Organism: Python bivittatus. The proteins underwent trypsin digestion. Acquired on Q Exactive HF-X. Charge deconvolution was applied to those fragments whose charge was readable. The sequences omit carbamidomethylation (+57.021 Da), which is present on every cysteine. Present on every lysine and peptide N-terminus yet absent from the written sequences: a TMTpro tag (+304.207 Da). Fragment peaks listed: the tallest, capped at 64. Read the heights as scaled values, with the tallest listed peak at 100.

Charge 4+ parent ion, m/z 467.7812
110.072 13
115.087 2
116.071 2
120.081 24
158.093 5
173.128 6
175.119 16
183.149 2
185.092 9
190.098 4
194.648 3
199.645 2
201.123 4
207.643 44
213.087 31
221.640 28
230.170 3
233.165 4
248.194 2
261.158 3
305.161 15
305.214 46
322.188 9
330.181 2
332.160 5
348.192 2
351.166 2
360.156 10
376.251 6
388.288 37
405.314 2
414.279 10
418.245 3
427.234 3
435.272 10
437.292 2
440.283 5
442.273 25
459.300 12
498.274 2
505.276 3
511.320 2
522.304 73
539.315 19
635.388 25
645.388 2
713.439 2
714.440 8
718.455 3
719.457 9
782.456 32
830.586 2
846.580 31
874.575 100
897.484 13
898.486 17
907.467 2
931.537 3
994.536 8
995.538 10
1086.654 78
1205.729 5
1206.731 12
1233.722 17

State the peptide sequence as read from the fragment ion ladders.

The uncharged mass of the precursor at m/z 467.7812 (4+) is 1867.096 Da.

The y series goes from the C-terminus, and its starting value is water plus a proton (19.018):
y1 175.119: +156.101 = R
y2 322.188: +147.069 = F
y3 435.272: +113.084 = L/I
y4 522.304: +87.032 = S
y5 635.388: +113.084 = L/I
y6 782.456: +147.068 = F
y7 897.484: +115.028 = D
y8 994.536: +97.052 = P
Gap from the last y ion to MH+: 873.57 = possibly H + K(+304.21), after taking off the terminal +304.21 (order not shown)

b ions: N-terminus first, starting mass one proton (1.007):
b1 442.273: +441.266 = H with the terminal +304.21
b2 874.575: +432.302 = K(+304.21)
b4 1086.654: +212.079 = possibly D + P (order not shown)
b5 1233.722: +147.068 = F

Peptide: HKPDFISLFR | calculated mass: 1867.097 Da. Caveat: nothing in these steps tells L from I.

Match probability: 0.99
Ions assigned: H immonium = 110.072, F immonium = 120.081, y_1-NH3 = 158.093, int IS-CO = 173.128, y_1 = 175.119, int PD-CO = 185.092, int IS = 201.123, int PD = 213.087, b_1²⁺ = 221.640, int FI-CO = 233.165, int FI = 261.158, y_2-NH3 = 305.161, intact tag = 305.214, y_2 = 322.188, int FIS-H2O = 330.181, int FIS = 348.192, int PDF = 360.156, a_1 = 414.279, y_3-NH3 = 418.245, y_3 = 435.272, b_1 = 442.273, y_4-NH3 = 505.276, y_4 = 522.304, y_5 = 635.388, int KPD = 645.388, y_6 = 782.456, a_2 = 846.580, b_2 = 874.575, y_7 = 897.484, y_8 = 994.536, b_4 = 1086.654, a_5 = 1205.729, b_5 = 1233.722